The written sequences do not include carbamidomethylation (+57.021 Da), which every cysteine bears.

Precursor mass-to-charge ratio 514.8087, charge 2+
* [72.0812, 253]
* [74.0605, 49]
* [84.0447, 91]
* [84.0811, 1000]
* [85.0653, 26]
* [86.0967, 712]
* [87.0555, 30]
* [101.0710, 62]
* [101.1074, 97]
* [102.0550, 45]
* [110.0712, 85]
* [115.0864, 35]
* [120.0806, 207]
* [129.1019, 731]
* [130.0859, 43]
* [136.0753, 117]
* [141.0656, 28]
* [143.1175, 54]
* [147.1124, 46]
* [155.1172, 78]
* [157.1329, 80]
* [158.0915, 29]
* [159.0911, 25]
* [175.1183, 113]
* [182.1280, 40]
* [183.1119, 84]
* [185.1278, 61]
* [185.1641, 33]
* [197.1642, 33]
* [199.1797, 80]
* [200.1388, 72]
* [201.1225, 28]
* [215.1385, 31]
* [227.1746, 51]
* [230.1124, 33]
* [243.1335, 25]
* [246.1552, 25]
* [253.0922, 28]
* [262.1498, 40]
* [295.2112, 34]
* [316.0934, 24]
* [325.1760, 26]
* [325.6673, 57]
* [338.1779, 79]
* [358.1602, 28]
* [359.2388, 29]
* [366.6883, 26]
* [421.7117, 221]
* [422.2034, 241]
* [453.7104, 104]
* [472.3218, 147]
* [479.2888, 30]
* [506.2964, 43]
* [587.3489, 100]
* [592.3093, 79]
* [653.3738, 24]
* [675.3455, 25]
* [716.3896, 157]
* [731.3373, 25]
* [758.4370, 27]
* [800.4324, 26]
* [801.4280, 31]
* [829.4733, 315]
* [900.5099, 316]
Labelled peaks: [(84.0447, "imm(E-H2O)"), (84.0811, "imm(K-NH3)"), (86.0967, "imm(L/I)"), (101.1074, "a1+"), (102.0550, "imm(E)"), (182.1280, "b2-H2O+"), (183.1119, "b2-NH3+"), (200.1388, "b2+"), (246.1552, "y2+"), (295.2112, "b3-H2O+"), (358.1602, "LED internal"), (359.2388, "y3+"), (472.3218, "y4+"), (506.2964, "parent-NH3++"), (587.3489, "y5+"), (716.3896, "y6+"), (829.4733, "y7+"), (900.5099, "y8+")]
Candidate peptides:
* KALEDLLRA, 99%
Modified residues: none
Formula: C45H81N13O14
Calculated mass: 1027.6026 Da
Precursor mass error: +0.2 ppm
Explained intensity: 48%
Protein: Beta-adaptin appendage C-terminal subdomain domain-containing protein (PtAP1/2beta, B7S4C6)
Location: 882-890
Neutral mass: 1027.603 Da
Order not fixed by the main ion series: R8-A9

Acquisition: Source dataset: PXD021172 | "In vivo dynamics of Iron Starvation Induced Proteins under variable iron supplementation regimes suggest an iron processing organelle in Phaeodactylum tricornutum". The analysed material came from Phaeodactylum tricornutum. Sample conditions: material: cells. Enzymatic digestion was performed using trypsin. Recorded on Q Exactive Plus.